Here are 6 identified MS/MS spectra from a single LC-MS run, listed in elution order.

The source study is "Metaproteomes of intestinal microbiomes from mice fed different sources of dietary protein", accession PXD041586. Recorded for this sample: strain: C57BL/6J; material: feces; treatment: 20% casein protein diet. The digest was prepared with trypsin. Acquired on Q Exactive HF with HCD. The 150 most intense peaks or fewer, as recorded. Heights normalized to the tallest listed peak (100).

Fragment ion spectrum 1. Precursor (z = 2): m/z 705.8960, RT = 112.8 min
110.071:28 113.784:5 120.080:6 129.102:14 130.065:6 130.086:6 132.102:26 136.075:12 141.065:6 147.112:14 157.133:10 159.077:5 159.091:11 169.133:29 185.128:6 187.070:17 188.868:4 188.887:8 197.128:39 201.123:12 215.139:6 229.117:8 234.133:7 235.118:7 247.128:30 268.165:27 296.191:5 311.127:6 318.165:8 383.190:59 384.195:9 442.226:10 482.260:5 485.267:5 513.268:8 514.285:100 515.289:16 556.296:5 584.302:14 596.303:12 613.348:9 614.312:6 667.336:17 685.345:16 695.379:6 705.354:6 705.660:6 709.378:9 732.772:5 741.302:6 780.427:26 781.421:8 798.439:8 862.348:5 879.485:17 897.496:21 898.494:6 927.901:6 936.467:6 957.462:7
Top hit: ALEGAAATLVPVADL
Confidence: almost certain, 99%
Precursor mass error: +0.6 ppm | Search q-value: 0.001 | Protein: Aminopeptidase NAALADL1 (Naaladl1, Q7M758) | Precursor neutral mass: 1409.777 Da | Specificity: one end was not made by the enzyme
Fragment assignments: 132.10 (y1), 157.13 (a2), 159.08 (int. EG-CO), 169.13 (int. VP-CO), 185.13 (b2), 187.07 (int. EG), 197.13 (int. VP), 215.14 (int. TL), 229.12 (y2-H2O), 247.13 (y2), 268.17 (int. PVA), 318.17 (y3), 383.19 (int. PVAD), 384.20 (int. PVAD isotope), 442.23 (b5), 485.27 (a6), 513.27 (b6), 514.29 (y5), 515.29 (y5 isotope), 584.30 (b7), 613.35 (y6), 667.34 (b8-H2O), 685.35 (b8), 780.43 (b9-H2O), 798.44 (b9), 879.49 (b10-H2O), 897.50 (b10), 898.49 (b10 isotope)

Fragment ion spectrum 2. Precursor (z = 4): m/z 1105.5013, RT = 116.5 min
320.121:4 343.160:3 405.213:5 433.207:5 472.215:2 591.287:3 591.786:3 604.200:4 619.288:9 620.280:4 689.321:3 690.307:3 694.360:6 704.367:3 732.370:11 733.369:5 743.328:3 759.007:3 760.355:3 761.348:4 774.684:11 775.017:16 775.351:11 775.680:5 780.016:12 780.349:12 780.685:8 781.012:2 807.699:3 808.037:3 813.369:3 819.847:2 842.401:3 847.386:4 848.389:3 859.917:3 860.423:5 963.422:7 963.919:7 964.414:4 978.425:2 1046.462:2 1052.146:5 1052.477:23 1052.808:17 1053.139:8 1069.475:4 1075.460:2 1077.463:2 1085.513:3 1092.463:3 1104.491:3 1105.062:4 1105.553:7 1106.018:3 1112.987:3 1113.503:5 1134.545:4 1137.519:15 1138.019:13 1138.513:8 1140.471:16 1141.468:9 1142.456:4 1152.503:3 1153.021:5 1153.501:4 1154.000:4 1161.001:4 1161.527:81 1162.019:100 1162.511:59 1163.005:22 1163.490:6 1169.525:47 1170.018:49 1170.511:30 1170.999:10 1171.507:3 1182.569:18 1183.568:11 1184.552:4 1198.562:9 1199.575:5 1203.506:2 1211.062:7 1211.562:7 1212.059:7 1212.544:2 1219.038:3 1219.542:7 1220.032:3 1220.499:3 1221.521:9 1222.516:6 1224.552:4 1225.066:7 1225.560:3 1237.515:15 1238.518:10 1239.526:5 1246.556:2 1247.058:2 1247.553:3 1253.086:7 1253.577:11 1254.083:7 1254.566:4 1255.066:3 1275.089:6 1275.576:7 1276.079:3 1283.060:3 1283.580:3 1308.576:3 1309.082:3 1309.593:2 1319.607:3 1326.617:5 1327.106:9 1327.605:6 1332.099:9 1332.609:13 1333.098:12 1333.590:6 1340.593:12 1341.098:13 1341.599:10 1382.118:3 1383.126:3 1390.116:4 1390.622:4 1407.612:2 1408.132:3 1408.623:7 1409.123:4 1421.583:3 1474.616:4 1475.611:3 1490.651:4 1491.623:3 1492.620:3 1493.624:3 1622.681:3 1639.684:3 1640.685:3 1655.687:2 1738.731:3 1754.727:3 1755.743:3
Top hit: FDGLWIDM[Oxidation]NEPSSFVNGAVPSGC[Carbamidomethyl]SDATLNHPPYMPHVEGR selected as M+2
Confidence: highly likely, 90%
Alternative assignments: FDGLWIDMNEP[Oxidation]SSFVNGAVPSGC[Carbamidomethyl]SDATLNHPPYMPHVEGR selected as M+2, less likely, 5%
The site of the modification is ambiguous.
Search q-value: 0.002 | Protein: Sucrase-isomaltase, intestinal (Mgam, A0A571BF69) | Precursor neutral mass: 4417.976 Da (M+2 peak)
Fragment assignments for the leading candidate: 320.12 (b3), 405.21 (a4), 433.21 (b4), 472.22 (int. DGLW), 591.29 (a5), 591.79 (y10++), 604.20 (int. PSGC[Carbamidomethyl]SD), 619.29 (b5), 694.36 (y6), 732.37 (b6), 733.37 (b6 isotope), 774.68 (y21+++), 775.02 (y21+++ isotope), 775.35 (y21+++ 2nd isotope), 775.68 (y21+++ 3rd isotope), 807.70 (y22+++), 808.04 (y22+++ isotope), 847.39 (b7), 848.39 (b7 isotope), 859.92 (y15++), 860.42 (y15++ isotope), 1069.48 (y19++), 1085.51 (y9), 1112.99 (y20++), 1152.50 (y21-H2O++), 1153.02 (y21-NH3++), 1161.53 (y21++), 1182.57 (y10), 1183.57 (y10 isotope), 1211.06 (y22++), 1211.56 (y22++ isotope), 1212.06 (y22++ 2nd isotope), 1220.50 (b10-NH3), 1237.52 (b10), 1238.52 (b10 isotope), 1239.53 (b10 2nd isotope), 1246.56 (y23++), 1247.06 (y23++ isotope), 1247.55 (y23++ 2nd isotope), 1275.09 (y24++), 1319.61 (y11), 1332.10 (y25++), 1332.61 (y25++ isotope), 1421.58 (b12), 1490.65 (b13-H2O), 1491.62 (b13-NH3), 1492.62 (b13-NH3 isotope), 1493.62 (b13-NH3 2nd isotope), 1655.69 (b14)

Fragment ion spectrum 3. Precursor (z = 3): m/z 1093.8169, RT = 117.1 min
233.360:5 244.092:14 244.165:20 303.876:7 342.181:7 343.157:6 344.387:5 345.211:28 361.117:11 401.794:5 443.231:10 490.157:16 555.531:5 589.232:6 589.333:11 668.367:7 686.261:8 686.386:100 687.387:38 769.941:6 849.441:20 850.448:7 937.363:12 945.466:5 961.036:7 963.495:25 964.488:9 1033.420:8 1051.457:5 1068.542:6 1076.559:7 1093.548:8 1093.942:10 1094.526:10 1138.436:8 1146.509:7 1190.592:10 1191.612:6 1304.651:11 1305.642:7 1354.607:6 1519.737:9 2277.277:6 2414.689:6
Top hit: DMNEVSNFIDGSFSGC[Carbamidomethyl]SQNNLNYPPFTPK
Confidence: highly likely, 90%
Precursor mass error: +0.1 ppm | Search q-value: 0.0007 | Protein: Sucrase-isomaltase, intestinal (Mgam, A0A571BF69) | Precursor neutral mass: 3278.429 Da | Specificity: one end was not made by the enzyme
Fragment assignments: 244.09 (int. NE), 244.17 (y2), 342.18 (int. PPF), 343.16 (int. NEV), 345.21 (y3), 361.12 (b3), 490.16 (b4), 589.23 (b5), 589.33 (y5), 668.37 (y6-H2O), 686.39 (y6), 687.39 (y6 isotope), 849.44 (y7), 850.45 (y7 isotope), 937.36 (b8), 945.47 (y8-H2O), 963.50 (y8), 1033.42 (b9-NH3), 1076.56 (y9), 1190.59 (y10), 1304.65 (y11), 1519.74 (y13)

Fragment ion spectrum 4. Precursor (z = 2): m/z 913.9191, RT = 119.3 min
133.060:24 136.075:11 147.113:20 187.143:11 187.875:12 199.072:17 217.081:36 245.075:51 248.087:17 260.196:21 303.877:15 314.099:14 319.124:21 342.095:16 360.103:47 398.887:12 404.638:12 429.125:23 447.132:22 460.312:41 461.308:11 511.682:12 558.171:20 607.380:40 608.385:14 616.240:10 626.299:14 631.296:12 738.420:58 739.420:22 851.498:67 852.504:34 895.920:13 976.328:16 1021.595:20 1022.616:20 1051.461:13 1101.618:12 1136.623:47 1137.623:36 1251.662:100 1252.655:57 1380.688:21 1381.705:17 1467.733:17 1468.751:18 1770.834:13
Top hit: DEDSEDN[Deamidated]GIIMFSILK
Confidence: almost certain, 99%
Precursor mass error: -3.0 ppm | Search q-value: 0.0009 | Protein: Cadherin-related family member 2 (Cdhr2, E9Q7P9) | Precursor neutral mass: 1825.824 Da
Fragment assignments: 147.11 (y1), 217.08 (a2), 245.08 (b2), 260.20 (y2), 342.10 (b3-H2O), 360.10 (b3), 429.13 (b4-H2O), 447.13 (b4), 460.31 (y4), 558.17 (b5-H2O), 607.38 (y5), 608.39 (y5 isotope), 738.42 (y6), 739.42 (y6 isotope), 851.50 (y7), 852.50 (y7 isotope), 976.33 (b9), 1021.60 (y9), 1136.62 (y10), 1137.62 (y10 isotope), 1251.66 (y11), 1252.66 (y11 isotope), 1380.69 (y12), 1467.73 (y13)

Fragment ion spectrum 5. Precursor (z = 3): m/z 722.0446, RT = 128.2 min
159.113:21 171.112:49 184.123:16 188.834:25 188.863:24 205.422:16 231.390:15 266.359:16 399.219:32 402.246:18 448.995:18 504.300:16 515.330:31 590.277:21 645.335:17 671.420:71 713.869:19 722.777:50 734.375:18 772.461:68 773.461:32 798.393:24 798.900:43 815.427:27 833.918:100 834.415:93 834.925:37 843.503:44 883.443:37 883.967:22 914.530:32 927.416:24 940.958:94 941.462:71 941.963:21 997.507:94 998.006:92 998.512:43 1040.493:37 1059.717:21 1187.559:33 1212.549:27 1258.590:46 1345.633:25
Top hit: AVLDVAETGTEAAAATGVIGGIR, carrying a sodium ion in place of a proton (+21.982 Da) at an undetermined site
Confidence: highly likely, 90%
Protein: Serine protease inhibitor A3K (Serpina3k, P07759) | Precursor neutral mass: 2163.112 Da
Fragment assignments: 171.11 (b2), 399.22 (b4), 402.25 (y4), 515.33 (y5), 671.42 (y7), 713.87 (y16-H2O++), 772.46 (y8), 773.46 (y8 isotope), 798.39 (y17++), 798.90 (y17++ isotope), 833.92 (y18++), 834.42 (y18++ isotope), 843.50 (y9), 883.44 (y19++), 914.53 (y10), 940.96 (y20++), 941.46 (y20++ isotope), 941.96 (y20++ 2nd isotope), 997.51 (y21++), 998.01 (y21++ isotope), 998.51 (y21++ 2nd isotope)

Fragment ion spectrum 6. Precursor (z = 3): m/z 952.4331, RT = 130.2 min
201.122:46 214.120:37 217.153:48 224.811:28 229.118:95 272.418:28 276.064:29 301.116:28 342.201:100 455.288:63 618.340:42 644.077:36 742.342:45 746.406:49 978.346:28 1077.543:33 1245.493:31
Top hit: VEILYQGSWGTVC[Carbamidomethyl]DDSWDLNDANVV
Confidence: highly likely, 90%
Precursor mass error: +0.7 ppm | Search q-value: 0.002 | Protein: Scavenger receptor cysteine-rich domain-containing protein DMBT1 (Dmbt1, Q60997) | Precursor neutral mass: 2854.277 Da | Specificity: one end was not made by the enzyme
Fragment assignments: 201.12 (a2), 214.12 (int. NV), 217.15 (y2), 229.12 (b2), 276.06 (int. C[Carbamidomethyl]D), 301.12 (int. NDA), 342.20 (b3), 455.29 (b4), 618.34 (b5), 746.41 (b6)